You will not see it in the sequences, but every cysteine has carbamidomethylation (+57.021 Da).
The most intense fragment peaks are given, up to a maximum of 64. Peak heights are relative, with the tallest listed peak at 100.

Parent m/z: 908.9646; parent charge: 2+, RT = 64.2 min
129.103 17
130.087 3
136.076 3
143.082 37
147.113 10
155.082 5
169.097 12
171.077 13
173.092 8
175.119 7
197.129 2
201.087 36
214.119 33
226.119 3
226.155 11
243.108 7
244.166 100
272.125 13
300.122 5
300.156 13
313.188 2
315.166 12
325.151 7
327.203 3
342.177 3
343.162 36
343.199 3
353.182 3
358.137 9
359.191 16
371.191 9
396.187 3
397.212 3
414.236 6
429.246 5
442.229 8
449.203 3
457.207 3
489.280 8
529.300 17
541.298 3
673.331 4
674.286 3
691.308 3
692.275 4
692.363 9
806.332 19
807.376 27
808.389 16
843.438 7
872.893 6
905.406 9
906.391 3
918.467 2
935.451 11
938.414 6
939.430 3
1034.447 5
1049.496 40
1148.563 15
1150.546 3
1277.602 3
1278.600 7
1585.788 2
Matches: {"[+42.0106]-KRAAAEVNQDYGLDPK": "95%"}
PTMs: acetylation on the N-terminus; Monoisotopic mass: 1815.9115 Da; Mass error: +1.7 ppm; Matched intensity: 55%; Backbone bonds with an ion: 10 of 15; Species: Homo sapiens; Measured neutral mass: 1815.915 Da
Annotation: y1-H2O 129.10; y1-NH3 130.09; imm Y 136.08; y1 147.11; int AAA 214.12; y2-H2O 226.16; y2 244.17; int AAE 272.13; int AEV 300.16; int EVN-H2O 325.15; int VNQ 342.18; int EVN 343.16; int NQD 358.14; y3 359.19; int AAEV 371.19; int DYGL 449.20; int VNQD 457.21; y5 529.30; b12(2+) 673.33; y6 692.36; y8 935.45; y9 1049.50; y10 1148.56; y11 1277.60

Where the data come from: organism=Homo sapiens. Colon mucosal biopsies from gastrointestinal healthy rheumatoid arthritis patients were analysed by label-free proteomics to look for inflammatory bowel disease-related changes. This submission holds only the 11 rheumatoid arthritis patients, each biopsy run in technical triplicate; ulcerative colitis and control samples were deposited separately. The sample: material: colon mucosa biopsy; clinical group: rheumatoid arthritis, gastrointestinal healthy; method: label-free LC-MS/MS, Q Exactive Plus, positive DDA. The spectra were recorded with HCD fragmentation.